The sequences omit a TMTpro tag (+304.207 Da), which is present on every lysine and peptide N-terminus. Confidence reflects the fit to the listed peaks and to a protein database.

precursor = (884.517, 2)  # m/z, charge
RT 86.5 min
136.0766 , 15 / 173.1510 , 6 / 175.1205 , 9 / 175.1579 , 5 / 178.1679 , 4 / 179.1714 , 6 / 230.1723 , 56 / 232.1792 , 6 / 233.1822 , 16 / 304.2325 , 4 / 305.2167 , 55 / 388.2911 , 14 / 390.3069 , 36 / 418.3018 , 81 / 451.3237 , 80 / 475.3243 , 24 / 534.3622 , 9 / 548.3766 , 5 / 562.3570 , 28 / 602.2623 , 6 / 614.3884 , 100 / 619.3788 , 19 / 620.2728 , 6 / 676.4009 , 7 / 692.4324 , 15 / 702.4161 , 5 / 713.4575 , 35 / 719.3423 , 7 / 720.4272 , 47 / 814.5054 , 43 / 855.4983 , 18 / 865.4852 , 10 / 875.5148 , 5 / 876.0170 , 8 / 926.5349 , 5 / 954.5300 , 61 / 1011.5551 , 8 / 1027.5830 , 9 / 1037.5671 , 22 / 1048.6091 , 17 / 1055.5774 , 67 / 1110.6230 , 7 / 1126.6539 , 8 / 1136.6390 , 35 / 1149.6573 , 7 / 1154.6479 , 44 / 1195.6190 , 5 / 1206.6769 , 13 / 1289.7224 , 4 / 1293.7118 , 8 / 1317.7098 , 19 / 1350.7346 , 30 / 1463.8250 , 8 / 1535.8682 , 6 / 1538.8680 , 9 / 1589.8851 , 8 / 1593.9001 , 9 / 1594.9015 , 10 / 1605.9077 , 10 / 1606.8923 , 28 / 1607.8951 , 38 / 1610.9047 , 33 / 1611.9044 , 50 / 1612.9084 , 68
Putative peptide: LGSGTYATVYK (prob. 99%)
Modifications: only the fixed ones | Elemental formula: C69[13C]14H132N14[15N]4O23 | Bonds covered: 9 of 10 | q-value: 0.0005 | Source protein: Serine/threonine-protein kinase ULK3 (Ulk3, Q3U3Q1) | Protein positions: 20-30 | Species: Mus musculus | Order taken from the database: Y6-A7
Peak labels: y2 = 614.3884, b1 = 418.3018, y1 = 451.3237, b8 = 1055.5774, b7 = 954.5300, tag ion = 305.2167, b5 = 720.4272, b9 = 1154.6479, y4 = 814.5054, a1 = 390.3069, y3 = 713.4575, b9-H2O = 1136.6390, y10 = 1350.7346, b3 = 562.3570, b2 = 475.3243, b8-H2O = 1037.5671, b10 = 1317.7098, b4 = 619.3788, y6 = 1048.6091, a5 = 692.4324, immonium Y = 136.0766, y8 = 1206.6769, b6-H2O = 865.4852, a8 = 1027.5830, a3 = 534.3622, prec-H2O^2+ 13C = 876.0170, a9 = 1126.6539, y9 = 1293.7118, y7 = 1149.6573, a7 = 926.5349, prec-H2O^2+ = 875.5148, b5-H2O = 702.4161, a10 = 1289.7224

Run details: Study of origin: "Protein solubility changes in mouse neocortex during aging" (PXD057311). Sample species: Mus musculus. Experimental condition: run type: fraction series; material: neocortex; fraction: basic pH fraction 20. Proteins were proteolysed with trypsin. Acquisition: HCD on Orbitrap Exploris 480.